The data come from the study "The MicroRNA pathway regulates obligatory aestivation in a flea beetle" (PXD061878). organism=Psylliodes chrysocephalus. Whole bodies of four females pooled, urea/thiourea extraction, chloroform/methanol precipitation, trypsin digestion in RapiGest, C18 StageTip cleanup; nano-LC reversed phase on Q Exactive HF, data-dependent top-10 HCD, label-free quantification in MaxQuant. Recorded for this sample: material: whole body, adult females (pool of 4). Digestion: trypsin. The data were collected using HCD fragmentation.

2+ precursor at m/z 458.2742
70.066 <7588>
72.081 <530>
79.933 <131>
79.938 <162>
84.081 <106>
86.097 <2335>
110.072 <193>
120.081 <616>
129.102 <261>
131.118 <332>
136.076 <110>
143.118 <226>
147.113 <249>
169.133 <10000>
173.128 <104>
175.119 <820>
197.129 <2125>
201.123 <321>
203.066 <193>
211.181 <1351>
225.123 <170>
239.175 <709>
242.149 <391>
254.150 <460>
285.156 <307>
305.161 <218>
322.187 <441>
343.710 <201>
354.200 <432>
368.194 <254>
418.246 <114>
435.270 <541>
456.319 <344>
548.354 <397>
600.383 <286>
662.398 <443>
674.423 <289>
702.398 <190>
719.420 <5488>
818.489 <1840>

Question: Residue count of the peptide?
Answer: 8 residues in total.

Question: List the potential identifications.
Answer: PVGNLLFR
Est. probability: 99%

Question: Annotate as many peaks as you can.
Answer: {"169.13": "a2", "70.07": "Imm-P", "719.42": "y6", "86.10": "Imm-L/I", "197.13": "b2", "818.49": "y7", "175.12": "y1", "120.08": "Imm-F", "435.27": "y3", "72.08": "Imm-V", "254.15": "b3", "662.40": "y5", "322.19": "y2", "548.35": "y4", "285.16": "internal-GNL", "368.19": "b4", "305.16": "y2-NH3", "702.40": "y6-NH3", "418.25": "y3-NH3"}

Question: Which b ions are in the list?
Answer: b2, b3 and b4.

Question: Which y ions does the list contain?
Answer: y1, y2, y3, y4, y5, y6 and y7.

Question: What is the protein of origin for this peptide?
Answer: Succinyl-CoA:3-ketoacid-coenzyme A transferase (PSYICH_LOCUS3813, A0A9P0G913), residues 220 to 227.